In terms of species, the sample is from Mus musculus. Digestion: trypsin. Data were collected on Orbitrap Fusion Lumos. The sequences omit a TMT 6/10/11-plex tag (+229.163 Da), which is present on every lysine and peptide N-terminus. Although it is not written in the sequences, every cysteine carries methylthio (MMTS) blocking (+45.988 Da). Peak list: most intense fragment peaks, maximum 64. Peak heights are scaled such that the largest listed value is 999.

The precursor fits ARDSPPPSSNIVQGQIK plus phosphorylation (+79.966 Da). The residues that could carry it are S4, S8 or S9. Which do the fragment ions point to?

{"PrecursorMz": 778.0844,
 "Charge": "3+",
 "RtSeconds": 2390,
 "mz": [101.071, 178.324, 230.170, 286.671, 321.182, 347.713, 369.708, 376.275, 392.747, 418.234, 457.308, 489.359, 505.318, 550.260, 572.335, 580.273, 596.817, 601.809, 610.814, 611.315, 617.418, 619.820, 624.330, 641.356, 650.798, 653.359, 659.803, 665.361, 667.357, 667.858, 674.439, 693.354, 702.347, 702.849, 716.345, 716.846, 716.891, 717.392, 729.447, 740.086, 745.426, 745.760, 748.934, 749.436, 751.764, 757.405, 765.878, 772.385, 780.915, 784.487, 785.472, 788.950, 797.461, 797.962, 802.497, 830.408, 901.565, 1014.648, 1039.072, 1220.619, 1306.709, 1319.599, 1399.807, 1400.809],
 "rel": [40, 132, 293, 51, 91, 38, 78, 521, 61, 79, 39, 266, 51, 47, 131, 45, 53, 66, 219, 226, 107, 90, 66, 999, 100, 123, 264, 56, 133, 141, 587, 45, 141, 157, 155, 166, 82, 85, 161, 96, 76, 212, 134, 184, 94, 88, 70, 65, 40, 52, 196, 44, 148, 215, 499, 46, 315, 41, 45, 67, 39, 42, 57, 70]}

The site is S4, and the peptide is written ARDS[Phospho]PPPSSNIVQGQIK. A fit to y12^2 at 748.934, y13^2 at 797.461 and y11 at 1399.807 is obtained with S4 and not with S8. The modification must be on S4, not on S9, to fit y12^2 at 748.934, y13^2 at 797.461 and y11 at 1399.807.

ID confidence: 0.99
Ions assigned:
immonium Q	101.071
whole tag	230.170
b3^2	286.671
b4-98^2	321.182
b5-98^2	369.708
y1	376.275
b6-98^2	418.234
b2	457.308
y2	489.359
b8-18^2	550.260
b3	572.335
int(PPPSSN)	580.273
b10-98^2	610.814
b10-98^2 iso1	611.315
y3	617.418
b4-98	641.356
b10-18^2	650.798
b10^2	659.803
b11-98^2	667.357
b11-98^2 iso1	667.858
y4	674.439
b11^2	716.345
b11^2 iso1	716.846
b12-98^2	716.891
b12-98^2 iso1	717.392
precursor-98^3	745.426
y12^2	748.934
y12^2 iso1	749.436
b12^2	765.878
b13-98^2	780.915
y5-17	785.472
y13-17^2	788.950
y13^2	797.461
y13^2 iso1	797.962
y5	802.497
y6	901.565
y7	1014.648
b10-98	1220.619
y11	1399.807
y11 iso1	1400.809